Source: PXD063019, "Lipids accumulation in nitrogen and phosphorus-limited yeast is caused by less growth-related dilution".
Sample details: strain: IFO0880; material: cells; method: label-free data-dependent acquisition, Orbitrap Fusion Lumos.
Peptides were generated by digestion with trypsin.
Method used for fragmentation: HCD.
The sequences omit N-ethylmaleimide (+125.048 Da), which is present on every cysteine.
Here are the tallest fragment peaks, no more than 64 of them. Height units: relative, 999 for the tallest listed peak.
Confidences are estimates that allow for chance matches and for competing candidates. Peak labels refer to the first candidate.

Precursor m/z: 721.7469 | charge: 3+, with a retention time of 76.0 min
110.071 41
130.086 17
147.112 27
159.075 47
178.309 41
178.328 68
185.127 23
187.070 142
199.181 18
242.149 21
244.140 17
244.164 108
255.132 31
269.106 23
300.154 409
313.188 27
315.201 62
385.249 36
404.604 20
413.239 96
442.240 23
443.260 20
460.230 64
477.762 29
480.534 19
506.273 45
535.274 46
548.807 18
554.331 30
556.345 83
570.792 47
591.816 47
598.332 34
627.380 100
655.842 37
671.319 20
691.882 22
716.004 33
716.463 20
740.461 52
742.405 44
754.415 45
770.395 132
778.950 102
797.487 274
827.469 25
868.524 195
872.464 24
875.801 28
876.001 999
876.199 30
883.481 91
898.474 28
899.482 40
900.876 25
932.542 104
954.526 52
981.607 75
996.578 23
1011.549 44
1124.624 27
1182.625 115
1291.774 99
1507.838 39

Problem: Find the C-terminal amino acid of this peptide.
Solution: Lysine, i.e. K.

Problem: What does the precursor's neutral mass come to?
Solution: Multiplying (m/z − 1.00728) by 3 gives a neutral mass of 2162.219 Da.

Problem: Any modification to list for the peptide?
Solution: Negative.

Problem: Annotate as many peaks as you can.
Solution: 110.071 [H immonium]; 130.086 [y1-NH3]; 147.112 [y1]; 159.075 [a2]; 185.127 [internal-LA]; 187.070 [b2]; 242.149 [internal-LQ]; 244.164 [y2]; 300.154 [b3]; 313.188 [internal-ALQ]; 315.201 [y3]; 413.239 [b4]; 443.260 [y4]; 460.230 [internal-PPHQ]; 556.345 [y5]; 591.816 [b12^2+]; 627.380 [y6]; 740.461 [y7]; 778.950 [y16^2+]; 797.487 [y8]; 827.469 [y17^2+]; 868.524 [y9]; 872.464 [b8]; 876.001 [y18^2+]; 932.542 [y19^2+]; 981.607 [y10]; 1182.625 [b12]; 1291.774 [y14]

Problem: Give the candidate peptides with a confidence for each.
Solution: GELLPPHQPGGVLAGLALQAPK (confident, 99%)